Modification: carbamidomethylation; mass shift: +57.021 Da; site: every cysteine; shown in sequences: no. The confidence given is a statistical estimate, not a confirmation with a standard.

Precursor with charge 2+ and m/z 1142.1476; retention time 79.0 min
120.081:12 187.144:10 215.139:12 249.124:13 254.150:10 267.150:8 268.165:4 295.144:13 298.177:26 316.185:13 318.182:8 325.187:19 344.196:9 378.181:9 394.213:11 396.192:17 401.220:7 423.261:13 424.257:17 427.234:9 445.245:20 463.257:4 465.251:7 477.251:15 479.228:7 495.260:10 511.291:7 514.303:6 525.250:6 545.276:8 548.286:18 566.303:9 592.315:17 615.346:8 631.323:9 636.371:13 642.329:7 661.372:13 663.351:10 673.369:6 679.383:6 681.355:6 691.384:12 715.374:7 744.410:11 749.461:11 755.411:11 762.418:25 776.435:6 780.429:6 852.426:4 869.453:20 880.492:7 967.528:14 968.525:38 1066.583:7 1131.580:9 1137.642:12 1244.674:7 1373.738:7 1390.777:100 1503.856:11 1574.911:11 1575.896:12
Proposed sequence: TLTFFVALPGVAVSMLNVYLK
Conf.: 99%
Calculated mass: 2282.2748 Da | Cleavages seen: 13 of 20 | From protein: Cytochrome c oxidase subunit 6A1, mitochondrial (COX6A1, P12074) | Position in protein: 40-60 | Observed mass: 2282.281 Da | Residues whose order the peaks leave open: T1-L2, F5-V6, P9-V11, N17-V18, Y19-K21
Fragment matches: y_3 at 423.26, y_5 at 636.37, y_6 at 749.46, y_7 at 880.49, y_8 at 967.53, y_9 at 1066.58, y_10 at 1137.64, y_13 at 1390.78, y_14 at 1503.86, y_15 at 1574.91, b_2 at 215.14, b_3 at 316.19, b_4 at 463.26, b_7 at 780.43, y_13-NH3 at 1373.74, b_3-H2O at 298.18, b_4-H2O at 445.25, b_5-H2O at 592.32, b_6-H2O at 691.38, b_7-H2O at 762.42, a_2 at 187.14, internal-TF at 249.12, internal-PGV at 254.15, internal-FF-CO at 267.15, internal-LPG at 268.17, internal-FF at 295.14, internal-FVA at 318.18, internal-PGVA at 325.19, internal-TFF-H2O at 378.18, internal-FFV at 394.21, internal-TFF at 396.19, internal-PGVAV at 424.26, internal-FFVA at 465.25, internal-TFFV at 495.26, internal-PGVAVS at 511.29, imm. F at 120.08

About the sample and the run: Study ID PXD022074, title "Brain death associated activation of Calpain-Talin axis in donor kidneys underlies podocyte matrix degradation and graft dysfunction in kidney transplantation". The sample analysed here came from Homo sapiens. Digestion enzyme: trypsin. Measurements were performed with Q Exactive HF as the instrument.